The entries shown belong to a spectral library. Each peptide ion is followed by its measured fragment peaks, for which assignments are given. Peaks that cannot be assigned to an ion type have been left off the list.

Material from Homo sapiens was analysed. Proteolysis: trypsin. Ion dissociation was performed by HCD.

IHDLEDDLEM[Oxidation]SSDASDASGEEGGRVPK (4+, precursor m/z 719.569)
102.055	41	imm. E
110.072	43	imm. H
129.102	81	y1-H2O
147.113	32	y1
159.076	24	int. AS
186.124	66	y5^3+
198.087	96	int. ASG-H2O
216.098	30	int. ASG
244.166	47	y2
251.150	47	b2
366.177	39	b3
613.377	36	y6
644.812	24	y13^2+
680.327	31	y14^2+
742.421	36	y7
781.358	30	y16^2+
824.876	27	y17^2+
838.356	100	b7
928.486	39	y9
951.442	37	b8
1015.516	48	y10
1080.482	33	b9
1086.550	25	y11
Match probability: 99%